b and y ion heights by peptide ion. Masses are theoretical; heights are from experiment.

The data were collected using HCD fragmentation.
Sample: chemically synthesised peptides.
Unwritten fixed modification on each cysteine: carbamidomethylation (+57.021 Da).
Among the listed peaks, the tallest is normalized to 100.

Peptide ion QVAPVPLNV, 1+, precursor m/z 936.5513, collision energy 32
[
m=228.134 h=19 <b2>
m=232.129 h=28 <y2>
m=299.171 h=20 <b3>
m=345.213 h=5 <y3>
m=396.224 h=8 <b4>
m=442.266 h=100 <y4>
m=495.293 h=8 <b5>
m=592.345 h=2 <b6>
m=638.387 h=13 <y6>
m=705.429 h=1 <b7>
m=709.424 h=6 <y7>
]

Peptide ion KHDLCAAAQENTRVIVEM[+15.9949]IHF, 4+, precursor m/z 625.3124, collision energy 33
[
m=166.086 h=54 <y1>
m=266.161 h=10 <b2>
m=303.145 h=100 <y2>
m=327.655 h=19 <b5 2+>
m=363.174 h=58 <b6 2+>
m=381.188 h=12 <b3>
m=398.692 h=47 <b7 2+>
m=416.229 h=8 <y3>
m=434.211 h=17 <b8 2+>
m=494.272 h=10 <b4>
m=498.240 h=5 <b9 2+>
m=532.263 h=3 <b14 3+>
m=562.761 h=2 <b10 2+>
m=630.842 h=7 <y10 2+>
m=654.303 h=14 <b5>
m=687.864 h=15 <y11 2+>
m=692.307 h=10 <y5>
m=725.340 h=31 <b6>
m=752.385 h=32 <y12 2+>
m=778.388 h=5 <b20 3+>
m=791.376 h=12 <y6>
m=796.377 h=24 <b7>
m=797.891 h=5 <b14 2+>
m=816.414 h=29 <y13 2+>
m=851.933 h=32 <y14 2+>
m=854.433 h=3 <b15 2+>
m=867.414 h=12 <b8>
m=887.451 h=12 <y15 2+>
m=904.460 h=3 <y7>
m=922.970 h=3 <y16 2+>
]

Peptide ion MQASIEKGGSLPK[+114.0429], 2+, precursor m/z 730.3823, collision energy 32
[
m=260.106 h=18 <b2>
m=261.156 h=14 <y1>
m=331.143 h=7 <b3>
m=358.208 h=100 <y2>
m=418.175 h=4 <b4>
m=471.293 h=3 <y3>
m=800.462 h=4 <y7>
m=902.440 h=3 <b9>
m=929.505 h=3 <y8>
m=989.472 h=4 <b10>
m=1102.556 h=10 <b11>
m=1129.621 h=6 <y10>
m=1200.658 h=9 <y11>
]

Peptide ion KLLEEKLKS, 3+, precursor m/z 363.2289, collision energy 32
[
m=106.050 h=87 <y1>
m=234.145 h=87 <y2>
m=242.186 h=100 <b2>
m=347.229 h=53 <y3>
m=355.270 h=20 <b3>
m=371.229 h=53 <b6 2+>
m=423.750 h=33 <y7 2+>
m=475.324 h=47 <y4>
m=480.292 h=7 <y8 2+>
m=484.313 h=13 <b4>
m=604.366 h=53 <y5>
m=613.356 h=67 <b5>
m=733.409 h=93 <y6>
m=741.451 h=20 <b6>
m=846.493 h=47 <y7>
]

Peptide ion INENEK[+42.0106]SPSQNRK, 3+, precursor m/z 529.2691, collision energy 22
[
m=228.134 h=23 <b2>
m=357.177 h=6 <b3>
m=365.204 h=6 <y6 2+>
m=408.720 h=6 <y7 2+>
m=471.220 h=1 <b4>
m=493.773 h=10 <y8 2+>
m=558.294 h=8 <y9 2+>
m=600.262 h=2 <b5>
m=615.315 h=27 <y10 2+>
m=679.837 h=99 <y11 2+>
m=729.400 h=3 <y6>
m=736.858 h=100 <y12 2+>
m=816.432 h=1 <y7>
]

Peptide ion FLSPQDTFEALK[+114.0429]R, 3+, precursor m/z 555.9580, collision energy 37
[
m=175.119 h=31 <y1>
m=261.160 h=41 <b2>
m=265.674 h=2 <y3 2+>
m=301.193 h=2 <y4 2+>
m=348.192 h=10 <b3>
m=417.257 h=32 <y2>
m=530.341 h=44 <y3>
m=573.303 h=3 <b5>
m=601.378 h=100 <y4>
m=659.841 h=24 <y10 2+>
m=688.330 h=3 <b6>
m=703.357 h=6 <y11 2+>
m=730.421 h=93 <y5>
m=789.378 h=6 <b7>
m=877.489 h=54 <y6>
m=936.446 h=2 <b8>
m=978.537 h=36 <y7>
m=1093.564 h=54 <y8>
m=1221.622 h=22 <y9>
m=1318.675 h=2 <y10>
]

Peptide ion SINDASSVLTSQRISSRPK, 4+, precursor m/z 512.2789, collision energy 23
[
m=147.113 h=2 <y1>
m=201.123 h=18 <b2>
m=315.166 h=2 <b3>
m=387.223 h=8 <y10 3+>
m=424.918 h=22 <y11 3+>
m=430.193 h=3 <b4>
m=457.940 h=4 <y12 3+>
m=486.291 h=5 <y8 2+>
m=501.230 h=5 <b5>
m=515.962 h=3 <y14 3+>
m=529.807 h=28 <y9 2+>
m=539.641 h=2 <y15 3+>
m=577.983 h=5 <y16 3+>
m=580.331 h=100 <y10 2+>
m=615.997 h=67 <y17 3+>
m=634.001 h=3 <b18 3+>
m=636.873 h=92 <y11 2+>
m=675.294 h=7 <b7>
m=686.407 h=13 <y12 2+>
m=687.415 h=2 <y6>
m=729.923 h=16 <y13 2+>
m=736.889 h=22 <b14 2+>
m=773.439 h=20 <y14 2+>
m=808.958 h=16 <y15 2+>
m=866.471 h=3 <y16 2+>
]

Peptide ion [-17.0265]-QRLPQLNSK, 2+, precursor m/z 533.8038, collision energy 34
[
m=147.113 h=43 <y1>
m=234.145 h=92 <y2>
m=239.642 h=2 <b4 2+>
m=268.140 h=53 <b2>
m=303.672 h=18 <b5 2+>
m=343.695 h=16 <y6 2+>
m=348.188 h=47 <y3>
m=360.214 h=5 <b6 2+>
m=381.224 h=37 <b3>
m=400.237 h=3 <y7 2+>
m=417.235 h=3 <b7 2+>
m=460.751 h=10 <b8 2+>
m=461.272 h=25 <y4>
m=478.277 h=9 <b4>
m=589.330 h=7 <y5>
m=606.336 h=100 <b5>
m=686.383 h=32 <y6>
m=719.420 h=73 <b6>
m=799.467 h=13 <y7>
m=833.463 h=78 <b7>
m=920.495 h=23 <b8>
]

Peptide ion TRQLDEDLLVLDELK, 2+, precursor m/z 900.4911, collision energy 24
[
m=147.113 h=33 <y1>
m=258.156 h=11 <b2>
m=260.197 h=54 <y2>
m=389.239 h=53 <y3>
m=504.266 h=29 <y4>
m=542.785 h=10 <b9 2+>
m=592.320 h=30 <b10 2+>
m=614.326 h=100 <b5>
m=617.350 h=71 <y5>
m=706.375 h=23 <b12 2+>
m=716.419 h=23 <y6>
m=743.368 h=10 <b6>
m=829.503 h=8 <y7>
m=858.395 h=63 <b7>
m=942.587 h=61 <y8>
m=971.479 h=11 <b8>
m=1057.614 h=9 <y9>
m=1084.563 h=33 <b9>
m=1183.632 h=65 <b10>
m=1186.656 h=61 <y10>
m=1296.716 h=25 <b11>
m=1411.743 h=36 <b12>
m=1540.785 h=31 <b13>
]

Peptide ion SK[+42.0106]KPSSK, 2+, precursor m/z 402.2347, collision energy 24
[
m=147.113 h=46 <y1>
m=234.145 h=17 <y2>
m=242.150 h=4 <b4 2+>
m=258.145 h=4 <b2>
m=321.177 h=5 <y3>
m=358.719 h=23 <y6 2+>
m=386.240 h=47 <b3>
m=418.230 h=100 <y4>
m=570.325 h=15 <b5>
m=657.357 h=14 <b6>
]